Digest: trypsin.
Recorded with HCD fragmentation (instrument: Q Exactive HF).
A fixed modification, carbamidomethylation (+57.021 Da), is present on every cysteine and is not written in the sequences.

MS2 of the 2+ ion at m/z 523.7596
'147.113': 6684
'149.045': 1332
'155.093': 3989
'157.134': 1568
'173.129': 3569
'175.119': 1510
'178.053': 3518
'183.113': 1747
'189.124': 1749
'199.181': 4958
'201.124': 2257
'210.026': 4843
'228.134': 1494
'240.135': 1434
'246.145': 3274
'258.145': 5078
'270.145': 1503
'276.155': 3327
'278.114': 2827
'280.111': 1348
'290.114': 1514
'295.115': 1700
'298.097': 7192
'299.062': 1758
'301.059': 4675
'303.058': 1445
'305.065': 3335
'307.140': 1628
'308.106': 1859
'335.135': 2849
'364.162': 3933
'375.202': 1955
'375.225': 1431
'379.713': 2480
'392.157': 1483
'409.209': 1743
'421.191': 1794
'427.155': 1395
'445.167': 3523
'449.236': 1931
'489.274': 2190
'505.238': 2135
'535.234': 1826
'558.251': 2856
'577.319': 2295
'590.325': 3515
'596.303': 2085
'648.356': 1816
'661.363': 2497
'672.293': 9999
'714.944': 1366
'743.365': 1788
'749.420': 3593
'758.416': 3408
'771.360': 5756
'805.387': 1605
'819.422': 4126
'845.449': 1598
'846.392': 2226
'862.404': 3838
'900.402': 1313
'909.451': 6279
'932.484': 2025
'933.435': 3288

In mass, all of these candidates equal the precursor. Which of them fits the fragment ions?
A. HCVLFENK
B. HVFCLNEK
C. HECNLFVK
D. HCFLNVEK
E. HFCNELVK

(D)
Matches (b and y ions) = 5 for A, 5 for B, 3 for C, 11 for D and 5 for E.

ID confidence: 0.99
Assignments: {"147.113": "y1", "258.145": "y2-H2O", "276.155": "y2", "298.097": "b2", "375.202": "int(FLN)", "375.225": "y3", "421.191": "int(CFL)", "427.155": "b3-H2O", "445.167": "b3", "535.234": "int(CFLN)", "558.251": "b4", "672.293": "b5", "743.365": "a6", "749.420": "y6", "771.360": "b6", "900.402": "b7", "909.451": "y7"}